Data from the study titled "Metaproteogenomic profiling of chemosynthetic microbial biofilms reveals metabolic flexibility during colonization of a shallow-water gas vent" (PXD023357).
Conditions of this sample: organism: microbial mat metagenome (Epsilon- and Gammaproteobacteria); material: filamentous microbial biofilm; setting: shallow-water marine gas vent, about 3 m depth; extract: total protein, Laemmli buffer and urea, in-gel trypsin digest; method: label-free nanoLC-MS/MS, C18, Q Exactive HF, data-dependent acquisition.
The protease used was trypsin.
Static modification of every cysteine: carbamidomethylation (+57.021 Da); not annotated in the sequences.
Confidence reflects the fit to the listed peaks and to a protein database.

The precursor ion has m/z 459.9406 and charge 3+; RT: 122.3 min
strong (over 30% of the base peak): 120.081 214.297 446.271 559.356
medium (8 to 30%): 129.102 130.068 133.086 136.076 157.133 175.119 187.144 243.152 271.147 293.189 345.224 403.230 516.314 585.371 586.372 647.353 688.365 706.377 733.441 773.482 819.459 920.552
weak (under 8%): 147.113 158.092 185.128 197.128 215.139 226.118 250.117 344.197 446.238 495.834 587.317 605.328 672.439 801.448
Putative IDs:
  ITDKFTLITGLR, probability 99%
Modified residues: none | Chemical formula: C63H108N16O18 | Intensity explained: 54% | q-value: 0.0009 | Measured neutral mass: 1376.800 Da | Residues the ladder does not order: I1-T2, D3-K4, G10-L11
Peak assignments:
  175.119 y1
  345.224 y3
  446.271 y4
  559.356 y5
  672.439 y6
  773.482 y7
  920.552 y8
  215.139 b2
  605.328 b5
  706.377 b6
  819.459 b7
  158.092 y1-NH3
  516.314 y9-NH3++
  197.128 b2-H2O
  587.317 b5-H2O
  688.365 b6-H2O
  801.448 b7-H2O
  187.144 a2
  120.081 imm F